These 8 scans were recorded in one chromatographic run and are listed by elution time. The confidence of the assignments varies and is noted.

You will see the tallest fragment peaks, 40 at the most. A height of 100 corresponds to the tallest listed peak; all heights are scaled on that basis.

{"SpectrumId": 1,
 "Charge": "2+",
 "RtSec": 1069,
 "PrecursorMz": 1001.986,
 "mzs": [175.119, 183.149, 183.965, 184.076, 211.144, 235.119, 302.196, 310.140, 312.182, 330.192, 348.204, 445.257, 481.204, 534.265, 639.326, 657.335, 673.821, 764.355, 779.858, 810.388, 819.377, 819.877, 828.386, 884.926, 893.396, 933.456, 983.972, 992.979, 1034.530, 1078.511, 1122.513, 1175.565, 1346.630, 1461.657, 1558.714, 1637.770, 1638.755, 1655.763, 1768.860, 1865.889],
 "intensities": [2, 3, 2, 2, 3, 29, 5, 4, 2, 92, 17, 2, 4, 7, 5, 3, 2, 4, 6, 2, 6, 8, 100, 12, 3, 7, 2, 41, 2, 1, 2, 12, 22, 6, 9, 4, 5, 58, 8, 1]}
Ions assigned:
| m/z | ion |
|---|---|
| 175.119 | y1 +R |
| 534.265 | y6 |
| 764.355 | y8 +TE |
| 893.396 | y9 +E |
| 1078.511 | y11 +GK |
| 1175.565 | y12 +P |
| 1346.630 | y14 +GN |
| 673.821 | y14(2+) |
| 1461.657 | y15 +D |
| 1558.714 | y16 +P |
| 779.858 | y16(2+) |
| 1655.763 | y17 +P |
| 1768.860 | y18 +L |
| 884.926 | y18(2+) |
| 1865.889 | y19 +P |
| 933.456 | y19(2+) |
| 235.119 | b2 +HP |
| 348.204 | b3 +L |
| 445.257 | b4 +P |
| 657.335 | b6 +PD |
| 1637.770 | y17-H2O |
| 1638.755 | y17-NH3 |
| 819.377 | y17-H2O(2+) |
| 819.877 | y17-NH3(2+) |
| 330.192 | b3-H2O |
| 639.326 | b6-H2O |
| 810.388 | b8-H2O |
| 992.979 | precursor-H2O(2+) |
| 183.149 | int(PL-CO) |
| 211.144 | int(PL) |
| 310.140 | int(PPD) |
| 481.204 | int(PPDGN) |
Peptide candidates: {"HPLPPDGNPGKETEGGSGTR": "99%"}
Modifications: none
Monoisotopic mass: 2001.9504 Da
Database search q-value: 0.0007
Termini: one end was not made by the enzyme

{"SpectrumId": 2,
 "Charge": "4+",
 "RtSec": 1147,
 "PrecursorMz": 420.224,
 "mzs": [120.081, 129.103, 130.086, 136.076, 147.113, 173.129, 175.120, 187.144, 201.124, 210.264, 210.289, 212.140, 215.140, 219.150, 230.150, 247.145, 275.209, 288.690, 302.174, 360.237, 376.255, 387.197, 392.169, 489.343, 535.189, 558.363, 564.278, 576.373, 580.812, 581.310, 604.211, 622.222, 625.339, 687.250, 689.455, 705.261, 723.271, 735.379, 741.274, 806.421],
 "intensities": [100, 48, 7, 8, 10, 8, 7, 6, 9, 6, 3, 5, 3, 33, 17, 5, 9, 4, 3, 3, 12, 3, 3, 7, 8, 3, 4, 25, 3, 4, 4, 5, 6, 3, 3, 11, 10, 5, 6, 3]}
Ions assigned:
| m/z | ion |
|---|---|
| 147.113 | y1 +K |
| 275.209 | y2 +K |
| 376.255 | y3 +T |
| 489.343 | y4 +L |
| 576.373 | y5 +S |
| 288.690 | y5(2+) |
| 689.455 | y6 +I |
| 247.145 | b2 +FV |
| 129.103 | y1-H2O |
| 130.086 | y1-NH3 |
| 558.363 | y5-H2O |
| 219.150 | a2 |
| 173.129 | int(IS-CO) |
| 187.144 | int(TI-CO) |
| 201.124 | int(IS) |
| 212.140 | int(TK-H2O) |
| 215.140 | int(TI) |
| 230.150 | int(TK) |
| 302.174 | int(STI) |
| 120.081 | imm(F) |
Peptide candidates: {"FVEGNHDSTISLTKK via the M+2 peak": "99%"}
Modifications: none
Monoisotopic mass: 1674.8577 Da
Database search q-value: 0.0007

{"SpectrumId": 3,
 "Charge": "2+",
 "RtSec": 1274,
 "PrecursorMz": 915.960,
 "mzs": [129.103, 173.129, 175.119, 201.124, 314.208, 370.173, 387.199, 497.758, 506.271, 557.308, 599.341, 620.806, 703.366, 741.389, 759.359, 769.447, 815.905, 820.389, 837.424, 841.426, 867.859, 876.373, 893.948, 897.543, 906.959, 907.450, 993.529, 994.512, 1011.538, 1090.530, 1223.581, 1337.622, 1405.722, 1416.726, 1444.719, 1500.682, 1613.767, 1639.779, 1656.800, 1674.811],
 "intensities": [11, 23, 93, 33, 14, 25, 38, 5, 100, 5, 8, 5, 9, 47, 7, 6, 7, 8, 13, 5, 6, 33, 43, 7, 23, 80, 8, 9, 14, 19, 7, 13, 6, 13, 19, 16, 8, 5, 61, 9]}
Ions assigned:
| m/z | ion |
|---|---|
| 175.119 | y1 +R |
| 387.199 | y3 +PD |
| 557.308 | y5 +GI |
| 741.389 | y7 +PS |
| 1011.538 | y9 +NR |
| 506.271 | y9(2+) |
| 620.806 | y11(2+) +NN[Deamidated] |
| 759.359 | y13(2+) +YN |
| 815.905 | y14(2+) +I |
| 201.124 | b2 +TV |
| 314.208 | b3 +I |
| 820.389 | b7 |
| 1090.530 | b9 +NR |
| 1444.719 | b13 |
| 1656.800 | b15 +PD |
| 370.173 | y3-NH3 |
| 993.529 | y9-H2O |
| 994.512 | y9-NH3 |
| 497.758 | y9-NH3(2+) |
| 1223.581 | y11-NH3 |
| 1337.622 | y12-NH3 |
| 1500.682 | y13-NH3 |
| 1613.767 | y14-NH3 |
| 1639.779 | b15-NH3 |
| 173.129 | a2 |
| 1416.726 | a13 |
| 906.959 | precursor-H2O(2+) |
| 907.450 | precursor-NH3(2+) |
Peptide candidates: {"TVIYNNN[Deamidated]NRPSGIPDR": "99%"}
Modifications: deamidation on N7
Monoisotopic mass: 1829.9020 Da

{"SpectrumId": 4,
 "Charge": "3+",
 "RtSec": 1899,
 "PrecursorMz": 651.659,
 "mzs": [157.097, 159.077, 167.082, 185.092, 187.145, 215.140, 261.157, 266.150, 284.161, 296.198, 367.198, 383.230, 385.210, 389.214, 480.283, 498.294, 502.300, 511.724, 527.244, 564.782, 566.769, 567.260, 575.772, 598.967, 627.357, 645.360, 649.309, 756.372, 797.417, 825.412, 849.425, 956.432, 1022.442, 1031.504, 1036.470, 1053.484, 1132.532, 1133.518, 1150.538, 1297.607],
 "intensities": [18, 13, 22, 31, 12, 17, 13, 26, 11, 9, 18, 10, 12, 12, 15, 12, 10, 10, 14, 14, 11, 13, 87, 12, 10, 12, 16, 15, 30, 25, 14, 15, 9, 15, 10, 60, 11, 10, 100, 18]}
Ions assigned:
| m/z | ion |
|---|---|
| 261.157 | y2 +NK |
| 389.214 | y4 +GA |
| 502.300 | y5 +L |
| 956.432 | y9 |
| 1053.484 | y10 +P |
| 527.244 | y10(2+) |
| 1150.538 | y11 +P |
| 575.772 | y11(2+) |
| 1297.607 | y12 +F |
| 649.309 | y12(2+) |
| 756.372 | y14(2+) +TL |
| 849.425 | y16(2+) +SV |
| 598.967 | y17(3+) +P |
| 159.077 | b2 +SA |
| 1132.532 | y11-H2O |
| 1133.518 | y11-NH3 |
| 566.769 | y11-H2O(2+) |
| 567.260 | y11-NH3(2+) |
| 157.097 | int(PS-CO) |
| 167.082 | int(PS-H2O) |
| 185.092 | int(PS) |
| 187.145 | int(TL-CO) |
| 215.140 | int(TL) |
| 266.150 | int(PSV-H2O) |
| 284.161 | int(PSV) |
| 385.210 | int(PSVT) |
| 498.294 | int(PSVTL) |
| 645.360 | int(PSVTLF) |
Peptide candidates: {"SAPSVTLFPPSSEELGANK, carrying a sodium ion in place of a proton (+21.982 Da) at an undetermined site": "90%"}

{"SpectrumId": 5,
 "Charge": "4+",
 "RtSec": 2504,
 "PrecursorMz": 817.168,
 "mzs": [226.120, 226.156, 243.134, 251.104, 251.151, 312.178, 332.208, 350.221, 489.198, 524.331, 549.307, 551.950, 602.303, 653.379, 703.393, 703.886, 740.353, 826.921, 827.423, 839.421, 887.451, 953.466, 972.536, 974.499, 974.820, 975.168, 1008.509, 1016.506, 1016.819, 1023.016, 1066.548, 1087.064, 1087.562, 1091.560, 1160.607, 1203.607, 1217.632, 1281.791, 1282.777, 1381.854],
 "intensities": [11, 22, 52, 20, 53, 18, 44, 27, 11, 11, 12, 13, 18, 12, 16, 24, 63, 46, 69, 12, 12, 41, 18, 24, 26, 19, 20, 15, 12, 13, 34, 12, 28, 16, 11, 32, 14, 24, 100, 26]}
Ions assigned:
| m/z | ion |
|---|---|
| 312.178 | y2 +HR |
| 740.353 | y6 |
| 839.421 | y7 +V |
| 953.466 | y8 +N |
| 1066.548 | y9 +L |
| 1203.607 | y10 +H |
| 602.303 | y10(2+) |
| 887.451 | y15(2+) |
| 1023.016 | y18(2+) +DGV |
| 1087.064 | y19(2+) +K |
| 1160.607 | y20(2+) +F |
| 974.499 | y25(3+) |
| 243.134 | b2 +LE |
| 350.221 | int(LVH) |
| 489.198 | int(PDFE) |
| 1087.562 | y19(2+)+i |
Peptide candidates: {"LETPDFELFKDGVTQELVHLNVPAMEHR via the M+1 peak": "90%"}
Modifications: none
Monoisotopic mass: 3263.6285 Da
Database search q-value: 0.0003

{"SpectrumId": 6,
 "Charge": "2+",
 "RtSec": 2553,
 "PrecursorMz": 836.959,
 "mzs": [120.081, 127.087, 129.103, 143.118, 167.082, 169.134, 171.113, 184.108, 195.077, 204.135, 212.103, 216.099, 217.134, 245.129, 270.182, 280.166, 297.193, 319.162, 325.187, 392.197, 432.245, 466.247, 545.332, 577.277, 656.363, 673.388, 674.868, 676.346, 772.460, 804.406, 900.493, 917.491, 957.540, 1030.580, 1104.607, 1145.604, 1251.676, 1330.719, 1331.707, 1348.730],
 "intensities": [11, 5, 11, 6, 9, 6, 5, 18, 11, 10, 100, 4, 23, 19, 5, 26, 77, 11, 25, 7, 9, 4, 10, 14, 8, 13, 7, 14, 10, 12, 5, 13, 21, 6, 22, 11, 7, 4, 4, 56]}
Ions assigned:
| m/z | ion |
|---|---|
| 204.135 | y2 +GK |
| 319.162 | y3 +D |
| 432.245 | y4 +L |
| 545.332 | y5 +L |
| 673.388 | y6 +Q |
| 772.460 | y7 +V |
| 957.540 | y9 +GQ |
| 1104.607 | y10 +F |
| 1251.676 | y11 +F |
| 1348.730 | y12 +P |
| 674.868 | y12(2+) |
| 212.103 | b2 +[Delta:H(2)C(2)]-QG |
| 325.187 | b3 +I |
| 129.103 | y1-H2O |
| 656.363 | y6-NH3 |
| 1330.719 | y12-H2O |
| 1331.707 | y12-NH3 |
| 195.077 | b2-NH3 |
| 127.087 | a1 |
| 184.108 | a2 |
| 297.193 | a3 |
| 143.118 | int(GI-CO) |
| 171.113 | int(GI) |
| 217.134 | int(PF-CO) |
| 245.129 | int(PF) |
| 392.197 | int(PFF) |
| 577.277 | int(PFFGQ) |
| 676.346 | int(PFFGQV) |
| 120.081 | imm(F) |
Peptide candidates: {"[Delta:H(2)C(2)]-QGIPFFGQVQLLDGK": "90%"}
Modifications: an acetaldehyde adduct on the N-terminus
Monoisotopic mass: 1671.8984 Da
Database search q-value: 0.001

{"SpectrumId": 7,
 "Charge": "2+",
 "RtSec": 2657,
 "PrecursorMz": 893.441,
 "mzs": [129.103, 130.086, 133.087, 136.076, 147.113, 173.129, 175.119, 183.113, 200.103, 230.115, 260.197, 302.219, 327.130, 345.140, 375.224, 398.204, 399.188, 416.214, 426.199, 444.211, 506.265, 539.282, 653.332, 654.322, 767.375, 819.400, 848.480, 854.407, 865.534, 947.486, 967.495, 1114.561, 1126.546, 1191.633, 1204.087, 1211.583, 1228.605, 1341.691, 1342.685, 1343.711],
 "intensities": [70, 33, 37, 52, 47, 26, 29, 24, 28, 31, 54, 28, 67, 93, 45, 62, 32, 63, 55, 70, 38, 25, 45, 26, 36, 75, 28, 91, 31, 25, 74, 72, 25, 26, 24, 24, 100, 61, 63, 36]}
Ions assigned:
| m/z | ion |
|---|---|
| 147.113 | y1 +K |
| 260.197 | y2 +L |
| 375.224 | y3 +D |
| 506.265 | y4 +M |
| 653.332 | y5 +F |
| 767.375 | y6 +N |
| 854.407 | y7 +S |
| 967.495 | y8 +L |
| 1114.561 | y9 +F |
| 1228.605 | y10 +N |
| 1341.691 | y11 +I |
| 230.115 | b3 +AGT |
| 345.140 | b4 +D |
| 444.211 | b5 +V |
| 129.103 | y1-H2O |
| 130.086 | y1-NH3 |
| 1211.583 | y10-NH3 |
| 327.130 | b4-H2O |
| 426.199 | b5-H2O |
| 539.282 | b6-H2O |
| 416.214 | a5 |
| 1342.685 | y11+i |
Peptide candidates: {"AGTDVINFLSNFMDLK via the M+1 peak": "60%", "AGTDVIN[Deamidated]FLSNFMDLK": "5%", "anything else": "35%"}
Deamidation and a 13C precursor both add about 1 Da.

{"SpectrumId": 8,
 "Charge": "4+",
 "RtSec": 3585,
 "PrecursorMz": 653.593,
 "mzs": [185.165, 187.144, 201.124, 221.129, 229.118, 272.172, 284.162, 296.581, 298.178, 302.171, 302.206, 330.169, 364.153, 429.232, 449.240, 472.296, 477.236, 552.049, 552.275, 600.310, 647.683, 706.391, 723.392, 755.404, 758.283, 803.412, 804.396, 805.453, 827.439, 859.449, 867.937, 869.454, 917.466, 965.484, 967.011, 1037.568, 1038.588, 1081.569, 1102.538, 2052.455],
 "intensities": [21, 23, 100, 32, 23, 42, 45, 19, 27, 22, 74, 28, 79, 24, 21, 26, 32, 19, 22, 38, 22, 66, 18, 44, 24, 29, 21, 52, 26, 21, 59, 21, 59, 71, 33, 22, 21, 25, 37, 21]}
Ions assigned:
| m/z | ion |
|---|---|
| 272.172 | y2 +PR |
| 472.296 | y4 +TV |
| 706.391 | y6 +SF |
| 805.453 | y7 +V |
| 965.484 | y8 +C[Carbamidomethyl] |
| 1102.538 | y9 +H |
| 803.412 | y13(2+) |
| 867.937 | y14(2+) +E |
| 917.466 | y15(2+) +V |
| 967.011 | y16(2+) +V |
| 201.124 | b2 +SL |
| 449.240 | b4 +FT |
| 229.118 | int(DL) |
| 298.178 | int(TVP) |
| 330.169 | int(TDL) |
| 364.153 | int(FTD) |
| 429.232 | int(TDLV) |
| 477.236 | int(LFTD) |
Peptide candidates: {"SLFTDLVVEKDLFHC[Carbamidomethyl]VSFTVPR via the M+2 peak": "98%"}
Modifications: carbamidomethylation on C15
Monoisotopic mass: 2608.3359 Da
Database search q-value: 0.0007

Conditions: Sample organism: Ursus arctos arctos. Plasma proteomics of wild subadult Scandinavian brown bears sampled during hibernation (winter) and in the active state (summer). Paired winter and summer samples from the same bears allow identification of proteins linked to hibernation physiology. Recorded for this sample: material: blood plasma (EDTA); extract: 50K MWCO filter permeate. The protease here was trypsin. Instrument: Q Exactive HF, HCD.